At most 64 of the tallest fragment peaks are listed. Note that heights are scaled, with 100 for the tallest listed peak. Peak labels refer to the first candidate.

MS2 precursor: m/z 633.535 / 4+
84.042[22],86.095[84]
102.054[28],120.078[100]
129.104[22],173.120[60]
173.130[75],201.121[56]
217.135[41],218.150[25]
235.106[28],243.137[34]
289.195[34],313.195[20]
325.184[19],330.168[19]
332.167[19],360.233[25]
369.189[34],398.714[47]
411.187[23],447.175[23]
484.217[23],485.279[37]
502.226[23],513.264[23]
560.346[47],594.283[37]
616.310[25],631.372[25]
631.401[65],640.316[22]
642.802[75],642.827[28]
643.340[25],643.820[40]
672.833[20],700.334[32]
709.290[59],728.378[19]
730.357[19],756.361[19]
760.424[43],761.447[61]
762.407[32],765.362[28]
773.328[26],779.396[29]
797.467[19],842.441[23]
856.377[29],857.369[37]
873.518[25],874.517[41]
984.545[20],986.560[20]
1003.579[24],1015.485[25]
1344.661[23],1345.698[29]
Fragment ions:
| m/z | ion |
|---|---|
| 325.184 | y5 2+ |
| 398.714 | y6 2+ |
| 594.283 | y9 2+ |
| 642.802 | y10 2+ |
| 700.334 | y11 2+ |
| 709.290 | b6 |
| 243.137 | y4-NH3 2+ |
| 779.396 | y6-NH3 |
| 332.167 | a3 |
| 102.054 | immonium E |
| 120.078 | immonium F |
Leading candidate: DPFSFDFFEDPFEDFFGNRR
P(correct): 90%
PTMs: none | Monoisotopic mass: 2530.0866 Da | Source protein: DnaJ homolog subfamily B member 6 (DNAJB6, O75190) | Residues: 108-127 | Taxon: Homo sapiens | Precursor neutral mass: 2530.111 Da | Residues the ladder does not order: D1-D6, F7-E9, F12-D14, F16-R20

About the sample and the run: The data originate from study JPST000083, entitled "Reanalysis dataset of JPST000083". The origin of the sample is Homo sapiens. Sample details: strain: 414C2 induced pluripotent stem cell line; material: cells. Cleaved with trypsin. Mass spectrometer: TripleTOF 5600.